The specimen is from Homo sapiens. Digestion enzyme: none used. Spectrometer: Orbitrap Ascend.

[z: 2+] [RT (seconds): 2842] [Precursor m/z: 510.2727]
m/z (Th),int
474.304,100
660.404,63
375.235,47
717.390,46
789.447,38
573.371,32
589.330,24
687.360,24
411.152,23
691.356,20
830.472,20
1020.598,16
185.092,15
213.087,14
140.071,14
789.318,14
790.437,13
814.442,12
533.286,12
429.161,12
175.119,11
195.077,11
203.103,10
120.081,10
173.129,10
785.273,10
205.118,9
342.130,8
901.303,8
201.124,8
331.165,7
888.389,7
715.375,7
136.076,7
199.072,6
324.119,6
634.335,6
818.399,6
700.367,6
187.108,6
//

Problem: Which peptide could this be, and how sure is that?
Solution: ETESVVSLR (99%)

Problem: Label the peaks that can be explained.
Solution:
internal SL-CO	173.129
y1	175.119
internal SV	187.108
internal SL	201.124
a2	203.103
b2-H2O	213.087
b3-H2O	342.130
y3	375.235
b4-H2O	429.161
y4	474.304
y5	573.371
y6	660.404
y7	789.447

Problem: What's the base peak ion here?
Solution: m/z: 474.304 | Ion: y4 | Description: the last 4 residues (VSLR), charge 1+

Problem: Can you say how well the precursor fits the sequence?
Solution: That is an error of +1.3 ppm, since the calculated m/z is 510.2720.

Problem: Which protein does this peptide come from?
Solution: Segment polarity protein dishevelled homolog DVL-2 (DVL2, O14641), residues 152 to 160.